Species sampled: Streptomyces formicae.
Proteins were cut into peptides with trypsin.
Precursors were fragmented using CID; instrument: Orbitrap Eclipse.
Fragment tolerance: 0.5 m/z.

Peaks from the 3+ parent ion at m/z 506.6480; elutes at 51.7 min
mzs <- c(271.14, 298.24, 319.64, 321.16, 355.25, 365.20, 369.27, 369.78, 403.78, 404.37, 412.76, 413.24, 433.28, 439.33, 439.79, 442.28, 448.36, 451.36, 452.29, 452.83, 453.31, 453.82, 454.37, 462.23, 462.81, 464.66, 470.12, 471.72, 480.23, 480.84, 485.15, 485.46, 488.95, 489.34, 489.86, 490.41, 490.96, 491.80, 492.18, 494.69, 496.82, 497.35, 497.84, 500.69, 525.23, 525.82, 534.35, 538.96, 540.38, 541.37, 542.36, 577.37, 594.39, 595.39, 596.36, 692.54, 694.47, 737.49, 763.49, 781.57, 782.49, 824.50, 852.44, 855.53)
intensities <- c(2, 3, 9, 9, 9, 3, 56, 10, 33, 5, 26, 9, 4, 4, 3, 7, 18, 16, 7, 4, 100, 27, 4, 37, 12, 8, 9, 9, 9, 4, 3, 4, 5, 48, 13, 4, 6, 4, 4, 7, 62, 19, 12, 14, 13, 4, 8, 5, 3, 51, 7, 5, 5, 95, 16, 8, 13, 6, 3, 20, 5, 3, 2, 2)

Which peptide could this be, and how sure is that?
(tmtpro)-HVPVSVSGK(tmtpro), probability 0.99

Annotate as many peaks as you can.
y1: 451.36
y3: 595.39
y4: 694.47
y5: 781.57
y7^2: 489.34
y8^2: 538.96
b1: 442.28
b2: 541.37
b3^2: 319.64
b4: 737.49
b4^2: 369.27
b5: 824.50
b5^2: 412.76
b6^2: 462.23
b8^2: 534.35
y1-18: 433.28
y3-18: 577.37
y5-18: 763.49
b5-18^2: 403.78
b6-18^2: 453.31
b7-18^2: 496.82
precursor-18^3: 500.69
b2 13C: 542.36
y3 13C: 596.36
y5 13C: 782.49

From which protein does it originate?
Putative secreted protein (KY5_0310c, A0A291Q1F6), residues 709 to 717.